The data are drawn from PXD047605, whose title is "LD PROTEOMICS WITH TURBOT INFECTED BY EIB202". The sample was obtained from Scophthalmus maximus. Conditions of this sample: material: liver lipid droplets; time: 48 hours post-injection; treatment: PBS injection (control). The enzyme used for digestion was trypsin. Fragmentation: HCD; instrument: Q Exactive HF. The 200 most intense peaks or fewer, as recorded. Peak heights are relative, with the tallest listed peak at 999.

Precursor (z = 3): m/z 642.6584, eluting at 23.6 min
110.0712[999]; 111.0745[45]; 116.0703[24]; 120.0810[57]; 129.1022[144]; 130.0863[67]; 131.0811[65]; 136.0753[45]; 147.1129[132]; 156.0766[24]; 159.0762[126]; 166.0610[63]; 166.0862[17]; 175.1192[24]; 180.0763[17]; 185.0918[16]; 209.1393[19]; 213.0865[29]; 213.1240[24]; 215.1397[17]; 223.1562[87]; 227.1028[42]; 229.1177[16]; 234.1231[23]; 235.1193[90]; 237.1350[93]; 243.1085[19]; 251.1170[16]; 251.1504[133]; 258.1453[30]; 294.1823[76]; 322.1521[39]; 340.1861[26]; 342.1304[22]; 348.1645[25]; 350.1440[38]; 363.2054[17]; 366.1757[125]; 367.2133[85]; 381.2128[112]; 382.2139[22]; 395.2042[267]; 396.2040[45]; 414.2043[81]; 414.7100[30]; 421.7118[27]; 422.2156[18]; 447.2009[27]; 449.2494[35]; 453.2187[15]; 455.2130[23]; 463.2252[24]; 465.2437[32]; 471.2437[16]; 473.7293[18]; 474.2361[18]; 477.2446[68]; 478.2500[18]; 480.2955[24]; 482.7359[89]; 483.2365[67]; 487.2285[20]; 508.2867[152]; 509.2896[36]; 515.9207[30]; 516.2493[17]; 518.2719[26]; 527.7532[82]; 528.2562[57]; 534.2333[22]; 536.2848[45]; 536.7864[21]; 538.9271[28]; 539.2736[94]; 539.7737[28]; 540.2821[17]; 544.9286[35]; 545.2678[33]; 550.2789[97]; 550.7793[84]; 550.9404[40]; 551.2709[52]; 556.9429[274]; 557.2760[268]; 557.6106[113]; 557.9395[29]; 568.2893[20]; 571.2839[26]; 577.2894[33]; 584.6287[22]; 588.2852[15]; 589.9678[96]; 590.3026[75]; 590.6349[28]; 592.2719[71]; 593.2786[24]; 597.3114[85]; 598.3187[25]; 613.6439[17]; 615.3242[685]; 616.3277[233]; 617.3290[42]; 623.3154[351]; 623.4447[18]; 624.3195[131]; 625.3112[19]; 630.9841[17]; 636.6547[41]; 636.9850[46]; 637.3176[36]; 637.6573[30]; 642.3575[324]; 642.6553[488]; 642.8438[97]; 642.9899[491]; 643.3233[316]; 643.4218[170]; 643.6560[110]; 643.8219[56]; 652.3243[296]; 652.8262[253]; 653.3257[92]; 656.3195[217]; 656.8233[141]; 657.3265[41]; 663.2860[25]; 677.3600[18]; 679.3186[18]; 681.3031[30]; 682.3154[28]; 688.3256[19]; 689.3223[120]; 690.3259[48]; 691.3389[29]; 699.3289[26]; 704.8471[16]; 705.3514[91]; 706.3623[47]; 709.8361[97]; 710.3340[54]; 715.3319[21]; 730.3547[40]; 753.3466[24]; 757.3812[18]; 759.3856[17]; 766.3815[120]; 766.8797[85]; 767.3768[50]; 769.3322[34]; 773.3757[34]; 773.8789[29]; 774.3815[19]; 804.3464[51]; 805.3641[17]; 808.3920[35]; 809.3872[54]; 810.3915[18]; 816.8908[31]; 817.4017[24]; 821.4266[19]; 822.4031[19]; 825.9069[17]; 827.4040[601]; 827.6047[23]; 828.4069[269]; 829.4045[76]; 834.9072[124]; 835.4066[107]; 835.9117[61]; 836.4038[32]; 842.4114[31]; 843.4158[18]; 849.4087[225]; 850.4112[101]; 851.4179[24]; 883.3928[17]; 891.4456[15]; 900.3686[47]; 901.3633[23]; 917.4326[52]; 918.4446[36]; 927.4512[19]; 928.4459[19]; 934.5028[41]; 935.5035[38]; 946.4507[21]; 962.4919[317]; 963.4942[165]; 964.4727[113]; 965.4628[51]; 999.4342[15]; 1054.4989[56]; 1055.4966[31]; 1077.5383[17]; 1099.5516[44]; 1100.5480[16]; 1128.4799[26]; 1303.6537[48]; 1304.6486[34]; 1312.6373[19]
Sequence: SAVHIDPEIHPDPHSFK
Est. probability: 99%
Calculated monoisotopic mass: 1924.9432 Da
Error: +5.3 ppm
Share of listed intensity explained: 79%
Measured neutral mass: 1924.953 Da
Specificity: one end was not made by the enzyme
Peak labels:
- 110.0712: H immonium
- 111.0745: H immonium M+1
- 120.0810: F immonium
- 129.1022: y1-H2O
- 130.0863: y1-NH3
- 131.0811: a2
- 147.1129: y1
- 159.0762: b2
- 185.0918: internal-DP-CO
- 209.1393: internal-VH-CO
- 213.0865: internal-DP
- 223.1562: internal-HI-CO
- 227.1028: internal-PE
- 229.1177: internal-ID
- 235.1193: internal-HP
- 237.1350: internal-VH
- 251.1504: internal-HI
- 258.1453: b3
- 294.1823: y2
- 322.1521: internal-PHS
- 340.1861: internal-PEI
- 342.1304: internal-DPE
- 350.1440: internal-HPD
- 363.2054: y3-H2O
- 366.1757: internal-HID
- 381.2128: y3
- 382.2139: y3 M+1
- 395.2042: b4
- 396.2040: b4 M+1
- 414.2043: y7++
- 414.7100: y7++ M+1
- 447.2009: internal-HPDP
- 455.2130: internal-IDPE
- 465.2437: internal-VHID
- 473.7293: y8-H2O++
- 477.2446: internal-PEIH
- 478.2500: internal-PEIH M+1
- 480.2955: a5
- 482.7359: y8++
- 483.2365: y8++ M+1
- 508.2867: b5
- 509.2896: b5 M+1
- 518.2719: y4
- 534.2333: internal-PDPHS
- 539.2736: y9++
- 539.7737: y9++ M+1
- 550.2789: b10++
- 550.7793: b10++ M+1
- 556.9429: y14+++
- 557.2760: y14+++ M+1
- 557.6106: y14+++ M+2
- 589.9678: y15+++
- 590.3026: y15+++ M+1
- 590.6349: y15+++ M+2
- 597.3114: y5-H2O
- 598.3187: y5-H2O M+1
- 613.6439: y16+++
- 615.3242: y5
- 616.3277: y5 M+1
- 617.3290: y5 M+2
- 623.3154: b6
- 624.3195: b6 M+1
- 636.6547: precursor-H2O+++
- 636.9850: precursor-H2O+++ M+1
- 637.3176: precursor-H2O+++ M+2
- 637.6573: precursor-H2O+++ M+3
- 642.6553: precursor+++
- 642.9899: precursor+++ M+1
- 643.3233: precursor+++ M+2
- 643.6560: precursor+++ M+3
- 652.3243: y11++
- 652.8262: y11++ M+1
- 653.3257: y11++ M+2
- 656.3195: b12++
- 656.8233: b12++ M+1
- 657.3265: b12++ M+2
- 681.3031: internal-PDPHSF
- 689.3223: internal-PEIHPD
- 690.3259: internal-PEIHPD M+1
- 704.8471: b13++
- 709.8361: y12++
- 710.3340: y12++ M+1
- 730.3547: y6
- 757.3812: y13-H2O++
- 766.3815: y13++
- 766.8797: y13++ M+1
- 767.3768: y13++ M+2
- 773.3757: b14++
- 773.8789: b14++ M+1
- 774.3815: b14++ M+2
- 809.3872: y7-H2O
- 810.3915: y7-H2O M+1
- 816.8908: b15++
- 825.9069: y14-H2O++
- 827.4040: y7
- 828.4069: y7 M+1
- 829.4045: y7 M+2
- 834.9072: y14++
- 835.4066: y14++ M+1
- 835.9117: y14++ M+2
- 849.4087: b8
- 850.4112: b8 M+1
- 851.4179: b8 M+2
- 934.5028: a9
- 935.5035: a9 M+1
- 946.4507: y8-H2O
- 962.4919: b9
- 963.4942: b9 M+1
- 1077.5383: y9
- 1099.5516: b10
- 1100.5480: b10 M+1